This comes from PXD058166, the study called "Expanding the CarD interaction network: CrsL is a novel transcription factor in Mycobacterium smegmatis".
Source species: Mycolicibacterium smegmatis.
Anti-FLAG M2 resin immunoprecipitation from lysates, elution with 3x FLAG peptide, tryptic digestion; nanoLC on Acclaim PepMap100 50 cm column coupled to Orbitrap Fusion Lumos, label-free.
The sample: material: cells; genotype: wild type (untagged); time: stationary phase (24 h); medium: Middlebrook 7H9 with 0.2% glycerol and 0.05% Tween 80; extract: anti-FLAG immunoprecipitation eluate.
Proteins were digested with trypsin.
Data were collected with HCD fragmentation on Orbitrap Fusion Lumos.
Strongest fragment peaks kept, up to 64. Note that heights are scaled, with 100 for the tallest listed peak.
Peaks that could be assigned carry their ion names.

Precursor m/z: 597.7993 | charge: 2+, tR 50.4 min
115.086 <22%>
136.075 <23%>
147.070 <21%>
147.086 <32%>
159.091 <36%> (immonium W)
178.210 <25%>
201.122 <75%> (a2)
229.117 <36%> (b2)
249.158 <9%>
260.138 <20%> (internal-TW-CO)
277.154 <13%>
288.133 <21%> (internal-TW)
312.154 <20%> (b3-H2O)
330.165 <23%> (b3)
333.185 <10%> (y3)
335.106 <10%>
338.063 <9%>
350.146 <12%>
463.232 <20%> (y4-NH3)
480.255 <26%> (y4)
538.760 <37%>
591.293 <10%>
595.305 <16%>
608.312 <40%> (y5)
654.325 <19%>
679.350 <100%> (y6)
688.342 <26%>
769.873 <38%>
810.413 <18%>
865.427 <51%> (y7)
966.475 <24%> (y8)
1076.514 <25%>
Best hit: DLTWAQFSAR (prob. 99%)
Modified residues: none
Formula: C54H79N15O16
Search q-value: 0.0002
Taxon: Mycolicibacterium smegmatis
Observed mass: 1193.584 Da
Residues the ladder does not order: D1-L2, S8-R10